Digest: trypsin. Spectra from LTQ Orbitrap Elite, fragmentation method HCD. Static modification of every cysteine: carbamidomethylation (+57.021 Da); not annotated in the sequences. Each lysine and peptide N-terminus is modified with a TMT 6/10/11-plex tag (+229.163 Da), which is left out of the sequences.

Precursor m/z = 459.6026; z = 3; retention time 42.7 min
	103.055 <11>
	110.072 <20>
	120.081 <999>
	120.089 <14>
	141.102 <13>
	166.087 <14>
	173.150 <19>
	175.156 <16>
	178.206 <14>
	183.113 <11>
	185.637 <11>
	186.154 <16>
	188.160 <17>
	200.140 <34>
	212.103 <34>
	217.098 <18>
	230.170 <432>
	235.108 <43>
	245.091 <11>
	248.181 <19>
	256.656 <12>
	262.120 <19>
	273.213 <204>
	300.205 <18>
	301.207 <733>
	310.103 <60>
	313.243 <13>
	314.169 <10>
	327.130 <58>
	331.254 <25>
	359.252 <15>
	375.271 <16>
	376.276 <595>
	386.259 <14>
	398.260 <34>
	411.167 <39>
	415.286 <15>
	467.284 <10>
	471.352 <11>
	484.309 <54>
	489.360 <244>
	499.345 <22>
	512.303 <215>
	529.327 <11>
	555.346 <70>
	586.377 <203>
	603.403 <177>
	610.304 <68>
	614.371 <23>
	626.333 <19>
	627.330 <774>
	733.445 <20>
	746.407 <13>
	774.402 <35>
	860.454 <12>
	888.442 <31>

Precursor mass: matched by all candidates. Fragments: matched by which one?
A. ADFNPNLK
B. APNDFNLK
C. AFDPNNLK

Answer: B, APNDFNLK. Per candidate, the matched b and y ions number 6 for A, 9 for B and 6 for C.

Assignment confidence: 99%
Matched peaks: F immonium (120.081); b(4) (627.330); b(1) (301.207); y(1) (376.276); tag ion (230.170); y(2) (489.360); b(3) (512.303); a(1) (273.213); y(3)-NH3 (586.377); y(3) (603.403); b(4)-NH3 (610.304); internal PND (327.130); a(3) (484.309); b(5) (774.402); b(2) (398.260); internal PN (212.103); b(6) (888.442); y(4)-NH3 (733.445); internal FN (262.120); y(1)-NH3 (359.252); a(5) (746.407); y(2)-H2O (471.352)